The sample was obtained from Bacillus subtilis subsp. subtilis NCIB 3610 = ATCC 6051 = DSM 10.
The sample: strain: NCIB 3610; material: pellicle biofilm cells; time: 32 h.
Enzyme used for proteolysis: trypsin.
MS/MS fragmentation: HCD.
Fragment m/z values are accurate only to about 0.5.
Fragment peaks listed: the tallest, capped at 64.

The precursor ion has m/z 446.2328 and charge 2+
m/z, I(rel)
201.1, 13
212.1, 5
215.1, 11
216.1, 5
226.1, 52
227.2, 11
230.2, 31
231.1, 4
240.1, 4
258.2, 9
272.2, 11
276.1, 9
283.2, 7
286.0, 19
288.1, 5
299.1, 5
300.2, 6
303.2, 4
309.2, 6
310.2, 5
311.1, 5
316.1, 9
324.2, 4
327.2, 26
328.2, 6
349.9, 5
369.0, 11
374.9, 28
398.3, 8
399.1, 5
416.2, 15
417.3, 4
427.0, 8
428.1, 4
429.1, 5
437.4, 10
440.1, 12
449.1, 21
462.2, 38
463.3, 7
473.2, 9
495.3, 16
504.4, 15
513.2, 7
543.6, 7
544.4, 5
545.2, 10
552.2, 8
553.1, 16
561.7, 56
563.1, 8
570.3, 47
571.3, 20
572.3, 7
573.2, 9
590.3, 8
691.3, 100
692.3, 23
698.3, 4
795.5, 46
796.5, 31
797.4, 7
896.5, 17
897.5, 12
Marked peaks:
- y2, 276.1
- y3, 462.2
- y4, 590.3
- y5, 691.3
- b2, 201.1
- y2-H2O, 258.2
- y4-NH3, 573.2
- p-H2O^2, 437.4
- y3 iso1, 463.3
- y5 iso1, 692.3
Match: SITQWEK (95%)
Modifications: none
Molecular formula: C40H62N10O13
Calculated monoisotopic mass: 890.4498 Da
Precursor error: +1.4 ppm
Matched intensity: 24%
Bonds covered: 4 of 6
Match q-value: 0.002
Protein match: Uncharacterized protein YbcI (ybcI, O34380)
Residues: 15-21
Species: Bacillus subtilis
Precursor neutral mass: 890.451 Da